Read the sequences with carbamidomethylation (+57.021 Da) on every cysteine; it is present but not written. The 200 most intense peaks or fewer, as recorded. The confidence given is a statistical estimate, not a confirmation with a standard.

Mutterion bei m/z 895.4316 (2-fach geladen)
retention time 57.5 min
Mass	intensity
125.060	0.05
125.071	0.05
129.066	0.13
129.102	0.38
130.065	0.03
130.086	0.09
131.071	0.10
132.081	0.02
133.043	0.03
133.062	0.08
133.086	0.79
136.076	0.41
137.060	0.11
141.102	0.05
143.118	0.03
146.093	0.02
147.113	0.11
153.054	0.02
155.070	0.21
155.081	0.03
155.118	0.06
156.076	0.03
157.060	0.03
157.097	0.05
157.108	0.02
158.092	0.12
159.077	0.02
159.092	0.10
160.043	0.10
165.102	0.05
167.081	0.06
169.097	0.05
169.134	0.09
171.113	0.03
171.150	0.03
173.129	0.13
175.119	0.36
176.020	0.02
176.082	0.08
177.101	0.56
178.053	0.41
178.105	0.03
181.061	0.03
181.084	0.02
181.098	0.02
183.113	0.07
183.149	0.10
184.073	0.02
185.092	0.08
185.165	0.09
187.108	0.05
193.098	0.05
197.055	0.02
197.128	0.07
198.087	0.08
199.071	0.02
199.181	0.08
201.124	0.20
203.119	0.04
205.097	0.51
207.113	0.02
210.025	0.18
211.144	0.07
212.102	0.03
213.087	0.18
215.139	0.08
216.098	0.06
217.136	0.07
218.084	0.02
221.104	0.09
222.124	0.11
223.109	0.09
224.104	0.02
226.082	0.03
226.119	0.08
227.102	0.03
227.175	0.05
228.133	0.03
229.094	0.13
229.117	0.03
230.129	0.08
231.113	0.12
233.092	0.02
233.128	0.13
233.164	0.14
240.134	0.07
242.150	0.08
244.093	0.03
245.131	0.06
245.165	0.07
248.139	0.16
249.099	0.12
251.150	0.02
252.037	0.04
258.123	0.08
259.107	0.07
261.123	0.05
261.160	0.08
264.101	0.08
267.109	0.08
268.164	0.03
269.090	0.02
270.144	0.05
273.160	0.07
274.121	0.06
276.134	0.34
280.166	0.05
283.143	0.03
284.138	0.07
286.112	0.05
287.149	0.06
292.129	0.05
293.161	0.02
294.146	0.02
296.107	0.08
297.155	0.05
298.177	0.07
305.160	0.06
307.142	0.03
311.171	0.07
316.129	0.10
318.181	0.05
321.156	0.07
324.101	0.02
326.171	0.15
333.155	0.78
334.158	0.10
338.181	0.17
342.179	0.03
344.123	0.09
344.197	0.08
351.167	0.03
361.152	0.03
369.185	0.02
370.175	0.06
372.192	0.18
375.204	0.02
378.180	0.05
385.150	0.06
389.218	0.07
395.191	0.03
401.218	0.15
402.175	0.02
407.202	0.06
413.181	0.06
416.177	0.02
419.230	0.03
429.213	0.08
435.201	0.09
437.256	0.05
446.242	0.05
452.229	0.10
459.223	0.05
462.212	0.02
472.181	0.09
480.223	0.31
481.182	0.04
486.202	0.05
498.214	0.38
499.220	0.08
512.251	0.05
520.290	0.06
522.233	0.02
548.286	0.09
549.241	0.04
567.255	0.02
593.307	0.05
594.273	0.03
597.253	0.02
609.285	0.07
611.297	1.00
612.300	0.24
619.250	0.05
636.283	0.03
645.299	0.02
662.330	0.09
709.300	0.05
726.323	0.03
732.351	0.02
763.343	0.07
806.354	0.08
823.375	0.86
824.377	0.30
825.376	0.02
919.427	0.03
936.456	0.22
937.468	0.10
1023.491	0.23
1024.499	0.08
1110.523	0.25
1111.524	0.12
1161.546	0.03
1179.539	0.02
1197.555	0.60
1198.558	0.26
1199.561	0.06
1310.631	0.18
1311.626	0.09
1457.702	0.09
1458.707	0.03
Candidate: GFQFISSSLPDICYR [0.99]
Elemental formula: C81H120N20O24S | Calculated monoisotopic mass: 1788.8505 Da | Intensity explained: 56% | Bond coverage: 13 of 14 | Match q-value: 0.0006 | Measured neutral mass: 1788.849 Da | Order not fixed by the main ion series: G1-F2
Marked peaks: y1 +R 175.12; y2 +Y 338.18; y3 +C 498.21; y4 +I 611.30; y5 +D 726.32; y6 +P 823.38; y7 +L 936.46; y8 +S 1023.49; y8^2+ 512.25; y9 +S 1110.52; y10 +S 1197.56; y11 +I 1310.63; y12 +F 1457.70; b2 +GF 205.10; b3 +Q 333.16; b4 +F 480.22; b5 +I 593.31; y1-18 157.11; y1-17 158.09; y2-17 321.16; y3-17 481.18; y4-17 594.27; y5-17 709.30; y6-17 806.35; y7-17 919.43; y10-18 1179.54; b3-17 316.13; b4-18 462.21; b6-18 662.33; b11-18 1161.55; a2 177.10; a3 305.16; a4 452.23; int IS-28 173.13; int IS-18 183.11; int LP-28 183.15; int PD-28 185.09; int IS 201.12; int LP 211.14; int PD 213.09; int DI 229.12; int FI-28 233.16; int FQ-28 248.14; int FI 261.16; int IC 274.12; int FQ 276.13; int SLP-18 280.17; int CY-28 296.11; int SLP 298.18; int CY 324.10; int LPD 326.17; int QFI 389.22; int PDIC 486.20; imm(C(cam)) 133.04; imm(Y) 136.08; a2 isotope 178.11; b3 isotope 334.16; y3 isotope 499.22; y4 isotope 612.30; y6 isotope 824.38; y6 2nd isotope 825.38; y8 isotope 1024.50; y9 isotope 1111.52; y10 isotope 1198.56; y10 2nd isotope 1199.56; y11 isotope 1311.63; y12 isotope 1458.71

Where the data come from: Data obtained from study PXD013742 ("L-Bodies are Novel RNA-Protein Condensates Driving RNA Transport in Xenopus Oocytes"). The biological source of the sample is Xenopus laevis. Sample details: material: oocyte lysate, cross-linked, size-exclusion void-volume fractions; time: stage II oocyte. Proteins were digested with trypsin. Measured on Q Exactive.